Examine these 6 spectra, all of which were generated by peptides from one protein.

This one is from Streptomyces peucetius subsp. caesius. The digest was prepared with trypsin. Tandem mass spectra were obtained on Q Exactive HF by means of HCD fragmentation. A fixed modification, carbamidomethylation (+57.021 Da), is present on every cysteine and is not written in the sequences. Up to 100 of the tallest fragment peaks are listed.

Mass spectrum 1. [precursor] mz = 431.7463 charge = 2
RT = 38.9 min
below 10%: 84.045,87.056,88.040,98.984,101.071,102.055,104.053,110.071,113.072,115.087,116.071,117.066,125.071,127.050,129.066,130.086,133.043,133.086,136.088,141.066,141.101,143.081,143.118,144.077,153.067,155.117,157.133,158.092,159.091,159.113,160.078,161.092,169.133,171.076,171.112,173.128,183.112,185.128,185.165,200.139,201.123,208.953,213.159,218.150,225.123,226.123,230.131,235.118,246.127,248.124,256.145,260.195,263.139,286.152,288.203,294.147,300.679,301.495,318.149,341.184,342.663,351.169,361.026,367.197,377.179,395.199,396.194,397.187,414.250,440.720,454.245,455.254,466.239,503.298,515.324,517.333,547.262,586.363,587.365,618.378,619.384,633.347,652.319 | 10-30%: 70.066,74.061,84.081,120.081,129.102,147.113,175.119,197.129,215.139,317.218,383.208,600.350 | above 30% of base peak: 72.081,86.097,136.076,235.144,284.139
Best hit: VYPWVAK
How sure: 0.95
Annotation: imm(Y) = 136.076, imm(V) = 72.081, a2 = 235.144, int(PW) = 284.139, imm(P) = 70.066, y3 = 317.218, y5 = 600.350, y1 = 147.113, int(PWV) = 383.208, y1-H2O = 129.102, imm(K-NH3) = 84.081, y5^2 = 300.679, int(PW-CO) = 256.145, int(VA-CO) = 143.118, y4 = 503.298, y1-NH3 = 130.086, imm(W) = 159.091, y2 = 218.150, int(PWVA) = 454.245, b2 = 263.139, int(VA) = 171.112, y2-NH3 = 201.123, y2-H2O = 200.139

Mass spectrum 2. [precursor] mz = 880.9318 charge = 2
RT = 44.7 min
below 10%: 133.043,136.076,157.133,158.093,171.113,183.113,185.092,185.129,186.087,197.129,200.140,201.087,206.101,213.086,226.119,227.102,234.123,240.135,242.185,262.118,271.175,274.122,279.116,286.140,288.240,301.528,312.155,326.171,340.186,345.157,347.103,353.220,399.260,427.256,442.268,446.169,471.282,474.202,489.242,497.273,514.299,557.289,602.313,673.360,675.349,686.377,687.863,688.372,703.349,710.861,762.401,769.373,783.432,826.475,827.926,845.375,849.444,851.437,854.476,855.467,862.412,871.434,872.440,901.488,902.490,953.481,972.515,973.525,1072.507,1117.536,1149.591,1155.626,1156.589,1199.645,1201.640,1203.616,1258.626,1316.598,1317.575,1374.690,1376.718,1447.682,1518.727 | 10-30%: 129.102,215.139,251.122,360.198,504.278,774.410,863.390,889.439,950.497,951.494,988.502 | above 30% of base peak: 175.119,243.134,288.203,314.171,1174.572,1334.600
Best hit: IEAICGEVDTAIEGGAR
How sure: 0.99
Annotation: b3 = 314.171, b2 = 243.134, y13 = 1334.600, y12 = 1174.572, y1 = 175.119, y9 = 889.439, y10 = 988.502, y8 = 774.410, y4 = 360.198, a2 = 215.139, int(CGE) = 347.103, y11 = 1117.536, y7 = 673.360, y14 = 1447.682, y5 = 489.242, a4 = 399.260, y13-NH3 = 1317.575, imm(C(cam)) = 133.043, y1-NH3 = 158.093, y15 = 1518.727, int(GEV) = 286.140, int(EAIC) = 474.202, y13-H2O = 1316.598, b4 = 427.256, y9-H2O M+1 = 872.440, y9-H2O = 871.434, int(AIC) = 345.157, int(CGEV) = 446.169, int(GGA) = 186.087

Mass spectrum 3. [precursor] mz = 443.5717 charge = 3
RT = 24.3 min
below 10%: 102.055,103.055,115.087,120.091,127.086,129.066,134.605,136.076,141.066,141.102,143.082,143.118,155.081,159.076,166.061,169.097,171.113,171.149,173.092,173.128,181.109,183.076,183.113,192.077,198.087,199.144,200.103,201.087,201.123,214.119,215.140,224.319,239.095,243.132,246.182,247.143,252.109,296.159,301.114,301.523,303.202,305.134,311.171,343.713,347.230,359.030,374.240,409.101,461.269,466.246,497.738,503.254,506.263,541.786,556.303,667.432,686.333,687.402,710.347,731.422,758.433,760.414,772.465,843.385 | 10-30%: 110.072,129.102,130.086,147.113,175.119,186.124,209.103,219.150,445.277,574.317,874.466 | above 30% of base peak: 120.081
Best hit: FVAHNGEINTVK
How sure: 0.99
Annotation: imm(F) = 120.081, a2 = 219.150, imm(H) = 110.072, y1 = 147.113, y1-H2O = 129.102, y1-NH3 = 130.086, y8 = 874.466, imm(E) = 102.055, y9^2 = 506.263, y2 = 246.182, y7 = 760.414, y3 = 347.230, y10^2 = 541.786, y4 = 461.269, int(NGE) = 301.114, b2 = 247.143

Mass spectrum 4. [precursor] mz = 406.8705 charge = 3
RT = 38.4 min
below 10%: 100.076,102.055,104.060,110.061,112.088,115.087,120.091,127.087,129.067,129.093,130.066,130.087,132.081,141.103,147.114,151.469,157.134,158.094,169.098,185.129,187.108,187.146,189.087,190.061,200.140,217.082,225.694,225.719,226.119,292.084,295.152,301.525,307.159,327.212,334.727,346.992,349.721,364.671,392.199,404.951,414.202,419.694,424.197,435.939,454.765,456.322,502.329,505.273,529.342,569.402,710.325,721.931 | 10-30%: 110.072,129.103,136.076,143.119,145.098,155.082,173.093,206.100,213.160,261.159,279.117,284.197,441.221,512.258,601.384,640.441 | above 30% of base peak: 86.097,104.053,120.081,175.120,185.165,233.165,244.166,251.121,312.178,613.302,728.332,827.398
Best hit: MFLVDTAEHR
How sure: 0.99
Annotation: imm(L/I) = 86.097, imm(F) = 120.081, imm(M) = 104.053, y6 = 728.332, a2 = 251.121, int(LV-CO) = 185.165, y1 = 175.120, int(FL-CO) = 233.165, y2 = 312.178, y5 = 613.302, y7 = 827.398, int(TA-CO) = 145.098, y4 = 512.258, imm(H) = 110.072, int(FL) = 261.159, y3 = 441.221, int(TA-H2O) = 155.082, b2 = 279.117, int(TA) = 173.093, int(LV) = 213.160, imm(E) = 102.055, y1-NH3 = 158.094, y5^2 = 307.159, b3 = 392.199, imm(R-NH3) = 112.088, y6^2 = 364.671, y6-H2O = 710.325, int(DT-CO) = 189.087, y2-NH3 = 295.152, y3-NH3 = 424.197, y7^2 = 414.202, int(DT) = 217.082

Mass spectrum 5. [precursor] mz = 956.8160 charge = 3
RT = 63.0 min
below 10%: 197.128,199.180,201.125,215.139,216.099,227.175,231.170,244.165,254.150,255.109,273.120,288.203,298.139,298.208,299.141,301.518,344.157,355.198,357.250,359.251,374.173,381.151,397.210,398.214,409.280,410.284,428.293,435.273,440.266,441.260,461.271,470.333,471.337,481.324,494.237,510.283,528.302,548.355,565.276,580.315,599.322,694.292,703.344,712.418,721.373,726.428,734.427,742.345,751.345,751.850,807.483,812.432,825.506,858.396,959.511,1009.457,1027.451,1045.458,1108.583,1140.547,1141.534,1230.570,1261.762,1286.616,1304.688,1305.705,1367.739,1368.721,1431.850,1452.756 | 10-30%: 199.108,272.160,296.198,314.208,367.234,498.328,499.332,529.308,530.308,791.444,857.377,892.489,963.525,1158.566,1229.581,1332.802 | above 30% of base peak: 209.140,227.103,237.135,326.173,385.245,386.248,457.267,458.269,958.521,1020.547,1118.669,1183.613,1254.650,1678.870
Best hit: GADHLAEYSTIAGNTIAYGATGGELFLR
How sure: 0.99
Annotation: y10 = 1020.547, y12 = 1254.650, y11 = 1183.613, y7 = 791.444, y8 = 892.489, y9 = 963.525, b8 = 857.377, b12 = 1229.581, b10-H2O = 1027.451, b5 = 494.237, y13 = 1367.739, b11-H2O = 1140.547, b6 = 565.276, y4 = 548.355, b15-H2O^2 = 742.345, int(GNT-H2O) = 255.109, y6 = 734.427, b10 = 1045.458, a3 = 216.099, y3 = 435.273, int(AGNT) = 344.157, b4 = 381.151, y2 = 288.203, int(GNT) = 273.120, b13 = 1286.616, b15^2 M+1 = 751.850, b15^2 = 751.345

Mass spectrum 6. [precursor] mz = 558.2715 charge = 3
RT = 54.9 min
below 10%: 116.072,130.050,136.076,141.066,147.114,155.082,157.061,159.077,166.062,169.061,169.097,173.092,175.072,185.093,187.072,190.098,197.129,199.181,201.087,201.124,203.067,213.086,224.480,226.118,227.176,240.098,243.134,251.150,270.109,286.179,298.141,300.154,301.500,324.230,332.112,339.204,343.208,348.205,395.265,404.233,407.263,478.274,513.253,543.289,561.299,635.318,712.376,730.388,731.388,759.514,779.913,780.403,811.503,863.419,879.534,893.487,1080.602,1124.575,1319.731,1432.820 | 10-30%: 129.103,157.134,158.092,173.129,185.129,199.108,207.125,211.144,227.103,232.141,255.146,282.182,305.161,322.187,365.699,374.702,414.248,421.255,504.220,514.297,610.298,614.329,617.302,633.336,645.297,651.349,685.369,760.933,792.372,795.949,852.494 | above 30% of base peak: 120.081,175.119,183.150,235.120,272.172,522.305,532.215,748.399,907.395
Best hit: EGEPHLFDPETVFR
How sure: 0.99
Annotation: y4 = 522.305, y1 = 175.119, b8-H2O = 907.395, b5-H2O = 532.215, imm(F) = 120.081, y6 = 748.399, y5-H2O = 633.336, y3 = 421.255, int(PHLFD) = 610.298, b6-H2O = 645.297, y2 = 322.187, y5 = 651.349, y2-NH3 = 305.161, y1-NH3 = 158.092, y6^2 = 374.702, y6-H2O^2 = 365.699, b7-H2O = 792.372, b2-H2O = 169.061, int(PHL) = 348.205, y6-H2O = 730.388, b2 = 187.072, y7 = 863.419, a2 = 159.077, y3-NH3 = 404.233

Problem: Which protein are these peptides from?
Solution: Glutamate synthase large subunit (gltB, A0ABY6I6H1).